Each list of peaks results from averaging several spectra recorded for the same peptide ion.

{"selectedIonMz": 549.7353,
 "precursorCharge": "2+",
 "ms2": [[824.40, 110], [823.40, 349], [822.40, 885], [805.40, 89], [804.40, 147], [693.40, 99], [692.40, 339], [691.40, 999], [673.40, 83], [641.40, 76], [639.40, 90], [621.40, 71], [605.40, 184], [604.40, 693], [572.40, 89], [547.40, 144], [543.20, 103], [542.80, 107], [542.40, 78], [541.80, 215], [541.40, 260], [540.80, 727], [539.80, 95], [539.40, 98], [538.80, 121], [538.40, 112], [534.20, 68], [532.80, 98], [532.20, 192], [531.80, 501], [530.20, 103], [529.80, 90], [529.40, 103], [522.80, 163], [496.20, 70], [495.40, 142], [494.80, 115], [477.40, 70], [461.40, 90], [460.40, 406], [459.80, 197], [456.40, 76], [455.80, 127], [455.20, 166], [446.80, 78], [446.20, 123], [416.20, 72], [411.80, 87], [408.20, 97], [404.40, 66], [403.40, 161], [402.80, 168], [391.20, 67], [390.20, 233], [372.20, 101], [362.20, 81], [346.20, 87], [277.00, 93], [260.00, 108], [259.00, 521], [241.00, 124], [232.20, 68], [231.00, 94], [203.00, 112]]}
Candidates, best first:
1) [+42.0106]-FSMSGSGGGGGR [near certain, 99%]
Theoretical neutral mass: 1097.4560 Da | Bond coverage: 7 of 11 | Residues the ladder does not order: F1-S2, G9-R12
Peak labels: 346.20 y4, 403.40 y5, 460.40 y6, 231.00 y6++, 547.40 y7, 604.40 y8, 691.40 y9, 822.40 y10, 411.80 y10++, 408.20 b3, 495.40 b4, 639.40 b6, 529.40 y7-H2O, 390.20 b3-H2O, 477.40 b4-H2O, 534.20 b5-H2O, 621.40 b6-H2O, 540.80 precursor-H2O++, 391.20 b3-H2O isotope, 461.40 y6 isotope, 605.40 y8 isotope, 692.40 y9 isotope, 823.40 y10 isotope

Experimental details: Species of origin: Danio rerio. Fragmentation: CID. Fragment m/z values are accurate only to about 0.5.